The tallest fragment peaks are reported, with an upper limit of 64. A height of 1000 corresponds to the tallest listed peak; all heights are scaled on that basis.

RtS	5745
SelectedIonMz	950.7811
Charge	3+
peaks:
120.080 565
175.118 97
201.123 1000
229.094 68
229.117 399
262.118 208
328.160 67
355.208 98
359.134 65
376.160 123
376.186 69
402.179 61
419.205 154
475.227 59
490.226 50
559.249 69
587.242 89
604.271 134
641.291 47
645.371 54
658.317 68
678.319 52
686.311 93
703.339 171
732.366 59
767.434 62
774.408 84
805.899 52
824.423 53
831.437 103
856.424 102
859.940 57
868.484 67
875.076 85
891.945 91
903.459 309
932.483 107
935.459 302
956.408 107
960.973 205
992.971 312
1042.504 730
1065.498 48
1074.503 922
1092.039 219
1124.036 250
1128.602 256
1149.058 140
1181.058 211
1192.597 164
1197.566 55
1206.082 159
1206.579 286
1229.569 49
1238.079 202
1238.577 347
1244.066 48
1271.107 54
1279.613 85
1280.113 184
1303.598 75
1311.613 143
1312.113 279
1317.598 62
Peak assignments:
120.08  imm(F)
175.12  y1
201.12  a2
229.09  int. NN
229.12  b2
262.12  int. FN
328.16  int. NNV
355.21  y3-CH4SO
376.16  int. FNN
376.19  b3
402.18  y3-NH3
419.21  y3
475.23  int. FNNV
490.23  b4
587.24  b5-NH3
604.27  b5
645.37  y5
686.31  b6-NH3
703.34  b6
732.37  y12²⁺
767.43  y7-CH4SO
774.41  y6
805.90  y13²⁺
824.42  y14-CH4SO²⁺
831.44  y7
856.42  y14²⁺
859.94  y15-CH4SO²⁺
868.48  y8-CH4SO
891.95  y15²⁺
903.46  y16-CH4SO²⁺
932.48  y8
935.46  y16²⁺
960.97  y17-CH4SO²⁺
992.97  y17²⁺
1042.50  y18-CH4SO²⁺
1065.50  y18-H2O²⁺
1074.50  y18²⁺
1092.04  y19-CH4SO²⁺
1124.04  y19²⁺
1128.60  y10-CH4SO
1149.06  y20-CH4SO²⁺
1181.06  y20²⁺
1192.60  y10
1206.08  y21-CH4SO²⁺
1206.58  y21-CH4SO²⁺ 13C
1229.57  y21-NH3²⁺
1238.08  y21²⁺
1238.58  y21²⁺ 13C
1279.61  y22-CH4SO²⁺
1280.11  y22-CH4SO²⁺ 13C
1311.61  y22²⁺
1312.11  y22²⁺ 13C
Leading candidate: DIFNNVYDSATFRDPYTGEIIPM(+15.99)R
Certainty: very strong
Modifications: oxidation on M23; Formula: C127H188N32O41S; Bond coverage: 18 of 23; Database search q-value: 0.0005; Protein match: Peptide/opine/nickel ABC uptake transporter, substrate-binding protein (NVIE_016160, A0A060HK31); Location: 423-446

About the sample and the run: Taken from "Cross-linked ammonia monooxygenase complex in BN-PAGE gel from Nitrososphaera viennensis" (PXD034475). organism=Nitrososphaera viennensis EN76. Conditions of this sample: strain: EN76; material: membrane protein complex (ammonia monooxygenase band); treatment: DSSO cross-linking; medium: freshwater medium with ammonium chloride and pyruvate, continuous culture; extract: DDM membrane extract, BN-PAGE band 7. Proteins were cut into peptides with trypsin. Acquired on Q Exactive HF with HCD.